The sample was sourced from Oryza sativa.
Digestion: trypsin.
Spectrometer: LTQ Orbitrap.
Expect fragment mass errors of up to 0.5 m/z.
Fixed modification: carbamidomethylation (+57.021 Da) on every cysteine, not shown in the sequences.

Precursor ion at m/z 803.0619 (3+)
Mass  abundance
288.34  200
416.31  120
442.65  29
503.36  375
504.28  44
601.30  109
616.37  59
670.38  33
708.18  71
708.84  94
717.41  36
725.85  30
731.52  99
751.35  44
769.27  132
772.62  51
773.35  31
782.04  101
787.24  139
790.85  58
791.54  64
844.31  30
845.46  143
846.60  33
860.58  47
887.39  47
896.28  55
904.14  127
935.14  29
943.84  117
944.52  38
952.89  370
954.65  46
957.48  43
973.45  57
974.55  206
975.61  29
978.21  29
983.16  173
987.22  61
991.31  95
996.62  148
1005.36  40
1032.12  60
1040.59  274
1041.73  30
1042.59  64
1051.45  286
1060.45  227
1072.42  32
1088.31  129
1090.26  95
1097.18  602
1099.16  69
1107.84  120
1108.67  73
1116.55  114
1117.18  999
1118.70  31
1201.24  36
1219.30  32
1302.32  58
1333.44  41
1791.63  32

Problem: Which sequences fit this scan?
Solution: DVLDGTSVGFVETLENDLSQLR (99%)

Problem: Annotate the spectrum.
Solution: 1117.18: b21++, 1097.18: y20++, 503.36: y4, 952.89: b18++, 1051.45: b20-H2O++, 1040.59: y19++, 1060.45: b20++, 974.55: y8, 288.34: y2, 983.16: y18++, 996.62: b19++, 845.46: y7, 787.24: b8, 769.27: b8-H2O, 1088.31: y20-H2O++, 904.14: y16++, 416.31: y3, 943.84: b18-H2O++, 601.30: b6, 782.04: b15++, 731.52: y6, 991.31: b10, 708.84: y12++ or b14-H2O++, 616.37: y5, 973.45: b10-H2O, 887.39: b17-H2O++, 860.58: y15++, 954.65: y17++, 504.28: y4 isotope, 957.48: y8-NH3, 717.41: b14++, 670.38: b7-H2O, 846.60: y7 isotope, 844.31: b9, 975.61: y8 isotope

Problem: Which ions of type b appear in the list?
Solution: b6, b8, b9, b10, b14, b15, b18, b19, b20 and b21.

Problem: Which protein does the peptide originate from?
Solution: phosphoglycerate mutase (2,3-diphosphoglycerate-independent) (Os05g0482700, B9FKT5), residues 171 to 192.

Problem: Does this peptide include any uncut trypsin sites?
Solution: Missed sites: 0.

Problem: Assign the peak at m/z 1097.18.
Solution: The peak at m/z 1097.18 is assigned to y20++, which represents the last 20 residues (LDGTSVGFVETLENDLSQLR), charge 2+.